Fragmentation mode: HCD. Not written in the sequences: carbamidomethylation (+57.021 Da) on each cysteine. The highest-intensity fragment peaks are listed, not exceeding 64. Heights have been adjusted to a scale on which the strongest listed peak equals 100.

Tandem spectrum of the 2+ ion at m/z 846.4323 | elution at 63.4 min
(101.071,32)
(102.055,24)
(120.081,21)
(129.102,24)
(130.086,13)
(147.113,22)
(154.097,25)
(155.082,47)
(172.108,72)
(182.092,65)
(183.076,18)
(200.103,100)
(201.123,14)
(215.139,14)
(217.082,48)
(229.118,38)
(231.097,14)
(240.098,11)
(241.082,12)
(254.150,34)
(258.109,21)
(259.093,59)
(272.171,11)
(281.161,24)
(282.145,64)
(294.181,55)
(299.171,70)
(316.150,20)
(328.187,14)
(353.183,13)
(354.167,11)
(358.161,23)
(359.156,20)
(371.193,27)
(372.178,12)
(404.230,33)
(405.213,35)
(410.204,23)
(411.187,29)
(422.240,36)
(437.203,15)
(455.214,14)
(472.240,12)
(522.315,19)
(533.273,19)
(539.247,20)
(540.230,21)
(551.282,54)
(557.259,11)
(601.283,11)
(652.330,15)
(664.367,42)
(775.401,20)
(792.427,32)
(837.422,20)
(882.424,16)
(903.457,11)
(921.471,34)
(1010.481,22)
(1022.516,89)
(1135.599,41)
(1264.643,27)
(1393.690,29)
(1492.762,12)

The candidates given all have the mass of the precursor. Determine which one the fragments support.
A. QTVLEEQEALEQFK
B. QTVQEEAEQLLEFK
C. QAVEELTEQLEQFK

The answer is C. Counting the matched b and y ions gives 5 for A, 2 for B and 15 for C.

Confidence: 99%
Annotated peaks:
* 101.071 = a1
* 102.055 = imm E
* 120.081 = imm F
* 129.102 = y1-H2O
* 130.086 = y1-NH3
* 147.113 = y1
* 172.108 = a2
* 182.092 = b2-H2O
* 183.076 = b2-NH3
* 200.103 = b2
* 201.123 = internal-VE-CO
* 215.139 = internal-LT
* 229.118 = internal-VE
* 231.097 = internal-TE
* 240.098 = internal-EQ-H2O
* 241.082 = internal-EE-H2O
* 258.109 = internal-EQ
* 259.093 = internal-EE
* 281.161 = b3-H2O
* 282.145 = b3-NH3
* 294.181 = y2
* 299.171 = b3
* 353.183 = internal-EQL-H2O
* 354.167 = internal-EEL-H2O
* 358.161 = internal-VEE
* 359.156 = internal-TEQ
* 371.193 = internal-EQL
* 372.178 = internal-EEL
* 404.230 = y3-H2O
* 405.213 = y3-NH3
* 410.204 = b4-H2O
* 411.187 = b4-NH3
* 422.240 = y3
* 472.240 = internal-LTEQ
* 533.273 = y4-H2O
* 539.247 = b5-H2O
* 540.230 = b5-NH3
* 551.282 = y4
* 557.259 = b5
* 652.330 = b6-H2O
* 664.367 = y5
* 775.401 = y6-NH3
* 792.427 = y6
* 837.422 = prec-H2O 2+
* 882.424 = b8-H2O
* 903.457 = y7-H2O
* 921.471 = y7
* 1010.481 = b9-H2O
* 1022.516 = y8
* 1135.599 = y9
* 1264.643 = y10
* 1393.690 = y11
* 1492.762 = y12